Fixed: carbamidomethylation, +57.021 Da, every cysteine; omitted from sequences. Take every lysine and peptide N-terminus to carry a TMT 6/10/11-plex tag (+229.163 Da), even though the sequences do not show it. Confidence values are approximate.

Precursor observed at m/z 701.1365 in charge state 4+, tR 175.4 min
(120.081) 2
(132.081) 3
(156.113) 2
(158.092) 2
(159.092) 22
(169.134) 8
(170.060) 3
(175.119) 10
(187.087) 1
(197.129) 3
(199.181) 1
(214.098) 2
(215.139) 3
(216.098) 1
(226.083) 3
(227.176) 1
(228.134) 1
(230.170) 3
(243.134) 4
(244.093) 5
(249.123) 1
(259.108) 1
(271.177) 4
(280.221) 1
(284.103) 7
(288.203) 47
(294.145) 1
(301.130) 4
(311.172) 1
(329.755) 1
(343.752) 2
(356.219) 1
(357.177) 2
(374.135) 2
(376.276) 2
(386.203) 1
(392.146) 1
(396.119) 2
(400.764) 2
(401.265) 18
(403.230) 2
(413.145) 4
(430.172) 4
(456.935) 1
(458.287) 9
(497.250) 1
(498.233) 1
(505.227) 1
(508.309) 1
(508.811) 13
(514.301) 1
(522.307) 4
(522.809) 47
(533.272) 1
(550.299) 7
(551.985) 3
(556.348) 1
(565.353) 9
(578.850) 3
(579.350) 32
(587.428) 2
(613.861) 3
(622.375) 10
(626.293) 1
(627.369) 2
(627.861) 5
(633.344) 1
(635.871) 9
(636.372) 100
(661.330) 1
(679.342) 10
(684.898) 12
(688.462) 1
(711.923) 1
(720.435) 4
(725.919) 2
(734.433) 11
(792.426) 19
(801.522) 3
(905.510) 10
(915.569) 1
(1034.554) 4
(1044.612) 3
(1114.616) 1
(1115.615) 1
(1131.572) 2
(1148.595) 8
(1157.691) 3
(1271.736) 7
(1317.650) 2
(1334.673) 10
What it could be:
  KVDNELNPVWNEILEFDLR | 99%
PTMs: only the fixed ones
Calculated monoisotopic mass: 2800.5165 Da
Error: +0.1 ppm
Explained intensity: 83%
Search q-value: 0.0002
From protein: Myoferlin (MYOF, Q9NZM1)
Organism: Homo sapiens
Observed mass: 2800.517 Da
Order not shown by the fragments: none
Matched peaks:
y1: 175.119
y2: 288.203
y3: 403.230
y4: 550.299
y5: 679.342
y6: 792.426
y7: 905.510
y8: 1034.554
y9: 1148.595
y10: 1334.673
b1: 587.428
b2++: 343.752
b3: 801.522
b3++: 401.265
b4: 915.569
b4++: 458.287
b5: 1044.612
b5++: 522.809
b6: 1157.691
b6++: 579.350
b7: 1271.736
b7++: 636.372
b8++: 684.898
b9++: 734.433
y1-NH3: 158.092
y2-NH3: 271.177
y3-NH3: 386.203
y4-NH3: 533.272
y5-H2O: 661.330
y9-NH3: 1131.572
y10-NH3: 1317.650
b5-NH3++: 514.301
b7-H2O++: 627.369
b7-NH3++: 627.861
b9-NH3++: 725.919
internal PV-CO: 169.134
internal PV: 197.129
internal IL-CO: 199.181
internal EL-CO: 215.139
internal NE-CO: 216.098
internal NE-H2O: 226.083
internal IL: 227.176
internal LN: 228.134
internal EL: 243.134
internal NE: 244.093
internal WN: 301.130
internal NPV: 311.172
internal EIL: 356.219
internal NEL: 357.177
internal EFD-H2O: 374.135
internal EFD: 392.146
internal WNE: 430.172
internal NPVW: 497.250
internal LEFD: 505.227
internal PVWNE: 626.293
imm(F): 120.081
imm(W): 159.092
cleaved tag: 230.170

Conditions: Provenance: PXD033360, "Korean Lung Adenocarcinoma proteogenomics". Derived from Homo sapiens. The sample: material: lung tissue; clinical group: never-smoker lung adenocarcinoma without EGFR or ALK alteration; extract: tryptic peptides, high-pH reversed-phase fraction, global proteome; fraction: 19. Digest: trypsin. Acquisition details: instrument Q Exactive, fragmentation HCD.